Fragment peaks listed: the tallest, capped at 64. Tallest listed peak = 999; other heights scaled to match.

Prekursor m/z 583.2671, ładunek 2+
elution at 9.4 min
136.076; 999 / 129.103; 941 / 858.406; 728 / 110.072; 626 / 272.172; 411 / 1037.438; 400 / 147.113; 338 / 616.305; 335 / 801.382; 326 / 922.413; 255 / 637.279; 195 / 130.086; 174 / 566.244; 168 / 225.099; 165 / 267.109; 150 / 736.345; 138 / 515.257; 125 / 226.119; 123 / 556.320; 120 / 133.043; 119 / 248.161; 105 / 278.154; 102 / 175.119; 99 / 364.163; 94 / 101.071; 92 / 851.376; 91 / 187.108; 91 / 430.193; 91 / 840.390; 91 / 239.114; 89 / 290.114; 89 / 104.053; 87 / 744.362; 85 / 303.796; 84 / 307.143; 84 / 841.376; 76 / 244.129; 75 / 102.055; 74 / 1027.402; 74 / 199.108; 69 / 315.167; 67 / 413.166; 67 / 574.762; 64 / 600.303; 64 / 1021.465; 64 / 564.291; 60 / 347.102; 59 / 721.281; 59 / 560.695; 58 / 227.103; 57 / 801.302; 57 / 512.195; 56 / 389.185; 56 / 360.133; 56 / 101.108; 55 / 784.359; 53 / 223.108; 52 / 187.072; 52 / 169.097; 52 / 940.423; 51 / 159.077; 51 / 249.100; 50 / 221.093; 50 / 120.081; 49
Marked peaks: {"y1 +K": 147.113, "y2 +M": 278.154, "y4 +C[+57.0215]Q": 566.244, "y5 +A": 637.279, "y6 +V": 736.345, "y7 +D": 851.376, "y8 +A": 922.413, "y9 +D": 1037.438, "b2 +KD": 244.129, "b3 +A": 315.167, "b4 +D": 430.193, "b6 +VA": 600.303, "y1-H2O": 129.103, "y1-NH3": 130.086, "y3-NH3": 389.185, "b2-H2O": 226.119, "b2-NH3": 227.103, "b4-NH3": 413.166, "a1": 101.108, "precursor-NH3(2+)": 574.762, "internal-AC[+57.0215]Q": 360.133, "immonium Q": 101.071, "immonium M": 104.053, "immonium C(cam)": 133.043}
What it could be:
- KDADVAC[+57.0215]QMK (probable)
Modified residues: carbamidomethylation on C7
Chemical formula: C46H80N14O17S2
Error: -6.1 ppm
Order not fixed by the main ion series: C7-Q8

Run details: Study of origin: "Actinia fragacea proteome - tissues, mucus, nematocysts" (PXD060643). The origin of the sample is Actinia fragacea. The sample: extract: SDT buffer protein extract, trypsin digest. Proteolysis was carried out with trypsin. Acquisition: HCD on Q Exactive HF.